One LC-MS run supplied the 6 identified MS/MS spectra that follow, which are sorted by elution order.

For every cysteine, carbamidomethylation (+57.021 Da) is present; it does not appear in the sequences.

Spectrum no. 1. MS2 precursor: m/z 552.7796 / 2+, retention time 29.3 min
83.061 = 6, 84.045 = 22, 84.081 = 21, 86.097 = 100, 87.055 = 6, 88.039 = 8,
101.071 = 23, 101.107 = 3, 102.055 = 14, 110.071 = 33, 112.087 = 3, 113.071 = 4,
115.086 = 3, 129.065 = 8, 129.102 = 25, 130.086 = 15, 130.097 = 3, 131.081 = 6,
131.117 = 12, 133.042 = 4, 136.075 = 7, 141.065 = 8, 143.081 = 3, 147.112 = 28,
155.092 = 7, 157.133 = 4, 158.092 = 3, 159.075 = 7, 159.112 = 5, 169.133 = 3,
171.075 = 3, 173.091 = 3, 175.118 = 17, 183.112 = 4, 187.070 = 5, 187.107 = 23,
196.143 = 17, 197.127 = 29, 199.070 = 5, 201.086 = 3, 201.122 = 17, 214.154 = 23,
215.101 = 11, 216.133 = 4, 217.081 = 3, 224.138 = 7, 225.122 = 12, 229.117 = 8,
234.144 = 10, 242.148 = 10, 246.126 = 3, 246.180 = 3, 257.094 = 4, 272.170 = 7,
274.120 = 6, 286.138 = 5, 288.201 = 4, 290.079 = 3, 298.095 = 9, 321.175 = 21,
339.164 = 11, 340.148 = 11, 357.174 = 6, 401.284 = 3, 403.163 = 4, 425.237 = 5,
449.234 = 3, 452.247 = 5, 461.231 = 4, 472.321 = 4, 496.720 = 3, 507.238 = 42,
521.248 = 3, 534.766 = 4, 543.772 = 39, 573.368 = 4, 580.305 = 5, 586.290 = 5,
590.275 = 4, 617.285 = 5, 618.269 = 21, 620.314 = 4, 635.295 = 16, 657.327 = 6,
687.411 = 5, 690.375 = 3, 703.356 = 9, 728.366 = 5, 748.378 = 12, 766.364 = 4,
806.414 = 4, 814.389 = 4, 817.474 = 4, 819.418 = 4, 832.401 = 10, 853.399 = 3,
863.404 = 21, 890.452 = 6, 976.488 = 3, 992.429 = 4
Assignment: DVAAEAVTGSGK (98%)
Explained intensity: 26%
Observed mass: 1103.545 Da
Residues whose order the peaks leave open: D1-V2, E5-V7, T8-G9, S10-G11
Fragment annotation:
- Imm-E-H2O, 84.045
- Imm-K-NH3, 84.081
- a1, 88.039
- Imm-K, 101.107
- Imm-E, 102.055
- y1-H2O, 129.102
- y1-NH3, 130.086
- y1, 147.112
- a2, 187.107
- b2, 215.101
- b3, 286.138
- b4-H2O, 339.164
- b4, 357.174
- y5, 449.234
- precursor-H2O++, 543.772
- y8, 748.378
- b9, 814.389
- y9, 819.418
- y10, 890.452
Likely also present: LCELEDQAK, 2+, precursor 553.26. Ions: b2 274.120, b3 403.163, y4 461.231, y5 590.275, y6 703.356, y7 832.401, y8 992.429

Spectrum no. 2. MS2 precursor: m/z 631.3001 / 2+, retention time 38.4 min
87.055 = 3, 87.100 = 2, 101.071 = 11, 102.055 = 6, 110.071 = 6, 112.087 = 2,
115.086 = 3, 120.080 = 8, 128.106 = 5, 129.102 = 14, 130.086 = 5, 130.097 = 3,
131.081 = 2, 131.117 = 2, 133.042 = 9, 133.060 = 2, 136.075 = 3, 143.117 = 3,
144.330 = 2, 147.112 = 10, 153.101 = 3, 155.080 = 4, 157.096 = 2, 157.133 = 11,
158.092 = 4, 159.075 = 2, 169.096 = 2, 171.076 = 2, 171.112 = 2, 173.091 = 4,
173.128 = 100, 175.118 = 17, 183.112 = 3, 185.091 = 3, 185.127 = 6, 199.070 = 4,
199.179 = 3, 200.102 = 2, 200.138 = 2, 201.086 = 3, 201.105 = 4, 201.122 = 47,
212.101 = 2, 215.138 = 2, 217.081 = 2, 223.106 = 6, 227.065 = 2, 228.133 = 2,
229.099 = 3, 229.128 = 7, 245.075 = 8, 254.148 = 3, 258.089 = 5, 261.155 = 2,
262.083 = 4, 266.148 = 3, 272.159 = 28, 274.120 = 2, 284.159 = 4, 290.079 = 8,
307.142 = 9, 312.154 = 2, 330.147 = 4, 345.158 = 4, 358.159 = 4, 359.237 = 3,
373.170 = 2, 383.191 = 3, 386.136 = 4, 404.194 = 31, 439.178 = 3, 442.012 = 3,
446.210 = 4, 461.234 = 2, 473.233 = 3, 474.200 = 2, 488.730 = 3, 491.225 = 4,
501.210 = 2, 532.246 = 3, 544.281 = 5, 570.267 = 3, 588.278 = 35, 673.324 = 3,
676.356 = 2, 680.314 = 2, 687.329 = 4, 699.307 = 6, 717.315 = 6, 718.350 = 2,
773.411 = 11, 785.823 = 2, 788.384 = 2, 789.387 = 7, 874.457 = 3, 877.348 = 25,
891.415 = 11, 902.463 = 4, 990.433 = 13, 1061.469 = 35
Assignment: TVALCEPSPCK (99%)
Explained intensity: 64%
Observed mass: 1260.586 Da
Residues whose order the peaks leave open: T1-V2
Fragment annotation:
- Imm-E, 102.055
- y1-H2O, 129.102
- y1-NH3, 130.086
- Imm-C(cam), 133.042
- int. VA-CO, 143.117
- y1, 147.112
- int. PS-CO, 157.096
- int. AL-CO, 157.133
- int. VA, 171.112
- a2, 173.128
- b2-H2O, 183.112
- int. PS, 185.091
- int. AL, 185.127
- b2, 201.122
- b3-H2O, 254.148
- int. PC, 258.089
- int. CE-CO, 262.083
- b3, 272.159
- int. LC, 274.120
- int. CE, 290.079
- y2, 307.142
- int. ALC, 345.158
- y3, 404.194
- y7++, 439.178
- y4-NH3, 474.200
- y4, 491.225
- y5-H2O, 570.267
- y5, 588.278
- y6-H2O, 699.307
- y6, 717.315
- y7, 877.348
- y8, 990.433
- y9, 1061.469

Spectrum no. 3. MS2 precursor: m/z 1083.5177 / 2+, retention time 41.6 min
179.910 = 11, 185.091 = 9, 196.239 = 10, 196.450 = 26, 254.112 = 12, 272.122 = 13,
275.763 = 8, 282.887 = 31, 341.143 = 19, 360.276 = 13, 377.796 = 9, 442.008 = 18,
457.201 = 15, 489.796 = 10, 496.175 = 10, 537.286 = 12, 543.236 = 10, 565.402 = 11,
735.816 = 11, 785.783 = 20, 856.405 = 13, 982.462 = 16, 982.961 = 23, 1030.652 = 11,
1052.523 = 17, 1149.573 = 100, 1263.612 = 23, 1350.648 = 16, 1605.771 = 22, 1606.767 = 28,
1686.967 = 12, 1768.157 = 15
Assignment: TTPSSSPSASNPPVTTSMSTTK (90%)
Explained intensity: 55%
Observed mass: 2165.021 Da
Residues whose order the peaks leave open: P3-S6, P7-A9, P13-V14, T15-K22
Fragment annotation:
- b2-H2O, 185.091
- int. PSS-H2O, 254.112
- int. PSS, 272.122
- int. PSASN, 457.201
- b6-H2O, 543.236
- y8, 856.405
- y20++, 982.462
- y20++ iso1, 982.961
- y10, 1052.523
- y11, 1149.573
- y12, 1263.612
- y13, 1350.648
- y16, 1605.771
- y16 iso1, 1606.767

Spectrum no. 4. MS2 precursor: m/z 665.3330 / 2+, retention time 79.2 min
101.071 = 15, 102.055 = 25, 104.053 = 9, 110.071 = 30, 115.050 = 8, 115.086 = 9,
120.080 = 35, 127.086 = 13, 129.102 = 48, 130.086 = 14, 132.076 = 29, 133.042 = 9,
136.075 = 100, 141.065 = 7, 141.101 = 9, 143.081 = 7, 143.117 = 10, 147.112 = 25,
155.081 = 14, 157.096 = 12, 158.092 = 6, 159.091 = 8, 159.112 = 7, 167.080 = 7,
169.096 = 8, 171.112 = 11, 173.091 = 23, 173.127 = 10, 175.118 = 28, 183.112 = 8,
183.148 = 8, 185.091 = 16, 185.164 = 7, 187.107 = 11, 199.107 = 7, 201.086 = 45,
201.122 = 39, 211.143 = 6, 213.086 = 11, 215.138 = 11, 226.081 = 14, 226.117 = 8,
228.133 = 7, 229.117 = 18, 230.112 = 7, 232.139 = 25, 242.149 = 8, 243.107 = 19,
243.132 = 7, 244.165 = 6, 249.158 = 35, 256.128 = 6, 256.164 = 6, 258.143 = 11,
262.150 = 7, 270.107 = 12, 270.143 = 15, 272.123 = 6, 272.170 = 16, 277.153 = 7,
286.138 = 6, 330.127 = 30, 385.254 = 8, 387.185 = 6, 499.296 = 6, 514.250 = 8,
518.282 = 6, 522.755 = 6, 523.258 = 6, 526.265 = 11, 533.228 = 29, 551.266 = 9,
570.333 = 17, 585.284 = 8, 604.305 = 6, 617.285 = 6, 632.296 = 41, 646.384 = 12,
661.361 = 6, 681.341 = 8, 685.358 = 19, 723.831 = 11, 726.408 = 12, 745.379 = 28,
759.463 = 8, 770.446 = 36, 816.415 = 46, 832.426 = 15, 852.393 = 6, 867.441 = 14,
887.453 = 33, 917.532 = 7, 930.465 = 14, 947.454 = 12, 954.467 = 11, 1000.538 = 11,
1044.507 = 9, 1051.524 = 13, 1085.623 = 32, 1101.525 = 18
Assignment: AEELAAIVGEDGR (99%)
Explained intensity: 26%
Observed mass: 1328.651 Da
Residues whose order the peaks leave open: A1-E2, G9-D11
Fragment annotation:
- Imm-E, 102.055
- y1-NH3, 158.092
- a2, 173.091
- y1, 175.118
- b2, 201.086
- y2, 232.139
- int. LAA, 256.164
- int. VGE, 286.138
- b3, 330.127
- b5, 514.250
- y5, 533.228
- b6, 585.284
- y6, 632.296
- y7, 745.379
- y8, 816.415
- y9, 887.453
- y10, 1000.538

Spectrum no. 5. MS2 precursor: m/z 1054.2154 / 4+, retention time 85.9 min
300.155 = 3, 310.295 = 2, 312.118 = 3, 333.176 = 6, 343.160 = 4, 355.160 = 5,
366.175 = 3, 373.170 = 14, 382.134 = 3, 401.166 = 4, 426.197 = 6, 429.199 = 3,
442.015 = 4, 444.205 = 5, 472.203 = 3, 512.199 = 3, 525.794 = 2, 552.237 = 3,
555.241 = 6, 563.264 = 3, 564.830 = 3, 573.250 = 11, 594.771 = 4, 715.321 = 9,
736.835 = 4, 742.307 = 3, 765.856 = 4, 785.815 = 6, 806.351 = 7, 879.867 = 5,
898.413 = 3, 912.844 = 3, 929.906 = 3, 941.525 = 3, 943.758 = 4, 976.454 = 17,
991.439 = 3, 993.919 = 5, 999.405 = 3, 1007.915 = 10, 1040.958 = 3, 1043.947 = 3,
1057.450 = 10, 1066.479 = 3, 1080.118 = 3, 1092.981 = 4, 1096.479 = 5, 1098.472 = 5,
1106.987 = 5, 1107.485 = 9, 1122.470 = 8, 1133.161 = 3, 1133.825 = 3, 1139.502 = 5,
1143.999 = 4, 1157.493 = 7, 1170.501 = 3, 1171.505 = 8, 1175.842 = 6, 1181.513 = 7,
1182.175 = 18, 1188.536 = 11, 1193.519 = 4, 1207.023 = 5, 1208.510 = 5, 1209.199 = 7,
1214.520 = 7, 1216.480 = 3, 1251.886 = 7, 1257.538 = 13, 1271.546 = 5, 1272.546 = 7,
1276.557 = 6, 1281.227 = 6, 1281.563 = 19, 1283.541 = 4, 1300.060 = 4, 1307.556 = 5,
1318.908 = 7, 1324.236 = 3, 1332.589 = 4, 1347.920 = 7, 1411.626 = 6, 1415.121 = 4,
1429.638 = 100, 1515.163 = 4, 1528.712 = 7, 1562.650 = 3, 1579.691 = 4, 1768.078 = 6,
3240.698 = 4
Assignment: TAAEAEVEQQEEATKQEETMADEHVPGSPDGIENTEGEK (90%)
Explained intensity: 57%
Observed mass: 4212.832 Da
Residues whose order the peaks leave open: T1-A2, E8-K15, Q16-E17, T19-H24, G27-S28, P29-D30, G31-I32, E33-N34, T35-E36, G37-K39
Fragment annotation:
- int. AEV, 300.155
- y3, 333.176
- int. AAEA, 343.160
- b4-H2O, 355.160
- int. EHV, 366.175
- b4, 373.170
- int. DEH, 382.134
- int. AEAE, 401.166
- b5-H2O, 426.197
- int. EAEV, 429.199
- b5, 444.205
- b6-H2O, 555.241
- y5, 563.264
- b6, 573.250
- y11++, 594.771
- y14++, 715.321
- y7, 806.351
- y9, 976.454
- y21-NH3++, 1098.472
- y21++, 1106.987
- y21++ iso1, 1107.485
- b21-H2O++, 1143.999
- y22++, 1171.505
- y32+++, 1181.513
- y11, 1188.536
- y33+++, 1214.520
- y34+++, 1257.538
- y35+++, 1281.227
- y35+++ iso1, 1281.563
- y24++, 1300.060
- y36+++, 1324.236
- y13, 1332.589
- y37+++, 1347.920
- y14-H2O, 1411.626
- y14, 1429.638
- y15, 1528.712

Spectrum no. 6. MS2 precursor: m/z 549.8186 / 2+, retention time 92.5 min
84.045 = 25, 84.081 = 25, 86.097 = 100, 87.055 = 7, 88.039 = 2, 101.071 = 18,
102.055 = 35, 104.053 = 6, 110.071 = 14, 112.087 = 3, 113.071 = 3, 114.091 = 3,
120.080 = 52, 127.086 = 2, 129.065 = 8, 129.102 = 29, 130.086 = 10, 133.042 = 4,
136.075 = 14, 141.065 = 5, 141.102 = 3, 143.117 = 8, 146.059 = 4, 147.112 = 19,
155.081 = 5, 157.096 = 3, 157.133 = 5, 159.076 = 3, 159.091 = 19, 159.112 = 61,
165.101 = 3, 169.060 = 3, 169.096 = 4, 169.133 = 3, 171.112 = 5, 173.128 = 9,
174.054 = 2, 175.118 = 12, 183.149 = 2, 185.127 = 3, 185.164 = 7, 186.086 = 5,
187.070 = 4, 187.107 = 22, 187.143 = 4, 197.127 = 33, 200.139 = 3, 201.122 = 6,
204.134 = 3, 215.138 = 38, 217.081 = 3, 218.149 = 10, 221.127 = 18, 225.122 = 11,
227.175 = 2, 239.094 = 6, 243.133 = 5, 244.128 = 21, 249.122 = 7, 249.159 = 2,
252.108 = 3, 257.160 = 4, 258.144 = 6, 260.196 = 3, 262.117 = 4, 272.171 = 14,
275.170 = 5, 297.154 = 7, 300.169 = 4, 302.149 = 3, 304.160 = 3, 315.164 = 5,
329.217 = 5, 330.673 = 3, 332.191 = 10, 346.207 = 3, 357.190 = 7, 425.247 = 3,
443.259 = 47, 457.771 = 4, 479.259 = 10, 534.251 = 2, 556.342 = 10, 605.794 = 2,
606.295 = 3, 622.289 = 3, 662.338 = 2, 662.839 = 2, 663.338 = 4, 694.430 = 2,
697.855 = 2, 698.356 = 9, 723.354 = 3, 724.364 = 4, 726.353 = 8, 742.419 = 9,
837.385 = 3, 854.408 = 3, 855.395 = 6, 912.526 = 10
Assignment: SVGLWLPAQK (99%)
Explained intensity: 47%
Observed mass: 1097.623 Da
Residues whose order the peaks leave open: S1-V2
Fragment annotation:
- Imm-Q-NH3, 84.045
- Imm-K-NH3, 84.081
- Imm-L/I, 86.097
- Imm-Q, 101.071
- y1-H2O, 129.102
- y1-NH3, 130.086
- y1, 147.112
- Imm-W, 159.091
- a2, 159.112
- b2-H2O, 169.096
- b2, 187.107
- b3, 244.128
- y2-H2O, 257.160
- y2-NH3, 258.144
- y2, 275.170
- int. PAQ, 297.154
- y3, 346.207
- int. GLW, 357.190
- y4-H2O, 425.247
- y4, 443.259
- y5, 556.342
- y6, 742.419
- y8, 912.526

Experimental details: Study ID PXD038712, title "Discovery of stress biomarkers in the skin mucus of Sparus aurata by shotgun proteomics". The sample comes from Sparus aurata. Gilthead seabream were exposed to mild and more intense levels of different stressors (overcrowding, repeated net-handling, hypoxia) in triplicate tanks, with four fish per tank sampled. Skin mucus proteomes were profiled by shotgun proteomics to find minimally invasive stress biomarkers and stress-related pathway changes. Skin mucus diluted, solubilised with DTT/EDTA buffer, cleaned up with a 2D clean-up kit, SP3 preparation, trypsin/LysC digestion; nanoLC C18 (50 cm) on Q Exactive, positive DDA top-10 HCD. Sample details: material: skin mucus; treatment: repeated net-handling. Proteolysis was carried out with trypsin. MS/MS acquired on Q Exactive.